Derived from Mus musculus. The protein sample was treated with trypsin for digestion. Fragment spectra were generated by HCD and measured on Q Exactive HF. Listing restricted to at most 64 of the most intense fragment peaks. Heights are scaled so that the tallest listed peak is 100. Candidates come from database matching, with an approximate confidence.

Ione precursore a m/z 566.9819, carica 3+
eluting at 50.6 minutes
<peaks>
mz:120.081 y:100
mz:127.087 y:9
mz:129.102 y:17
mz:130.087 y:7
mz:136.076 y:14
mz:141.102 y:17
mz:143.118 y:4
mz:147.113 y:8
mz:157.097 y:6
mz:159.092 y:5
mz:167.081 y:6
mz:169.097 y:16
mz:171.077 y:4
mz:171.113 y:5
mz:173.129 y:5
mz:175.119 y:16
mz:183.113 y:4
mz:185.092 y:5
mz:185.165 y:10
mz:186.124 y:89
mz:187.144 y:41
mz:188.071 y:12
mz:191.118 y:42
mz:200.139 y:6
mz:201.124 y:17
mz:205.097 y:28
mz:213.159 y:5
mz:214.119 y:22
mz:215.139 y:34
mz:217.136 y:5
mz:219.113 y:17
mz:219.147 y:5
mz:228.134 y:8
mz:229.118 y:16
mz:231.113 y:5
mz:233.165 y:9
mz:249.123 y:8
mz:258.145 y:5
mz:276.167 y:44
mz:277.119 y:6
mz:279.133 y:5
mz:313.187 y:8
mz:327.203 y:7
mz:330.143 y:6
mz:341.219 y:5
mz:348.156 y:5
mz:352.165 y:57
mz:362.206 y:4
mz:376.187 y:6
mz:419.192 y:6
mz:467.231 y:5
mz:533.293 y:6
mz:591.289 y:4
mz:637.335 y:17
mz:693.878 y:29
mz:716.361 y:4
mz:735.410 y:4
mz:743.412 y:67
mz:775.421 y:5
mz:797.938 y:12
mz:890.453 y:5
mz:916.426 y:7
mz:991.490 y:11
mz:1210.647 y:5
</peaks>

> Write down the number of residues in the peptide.
The peptide is 14 residues long.

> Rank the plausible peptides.
NVVINLIGREWETR (secure, 99%)

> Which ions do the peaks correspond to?
* 159.092 = W immonium
* 175.119 = y1
* 186.124 = a2
* 214.119 = b2
* 276.167 = y2
* 313.187 = b3
* 327.203 = internal-VIN
* 341.219 = internal-INL
* 467.231 = y7^2+
* 591.289 = y4
* 637.335 = y10^2+
* 693.878 = y11^2+
* 743.412 = y12^2+
* 916.426 = y7-NH3

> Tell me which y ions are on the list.
y1, y2, y4, y7, y10, y11 and y12.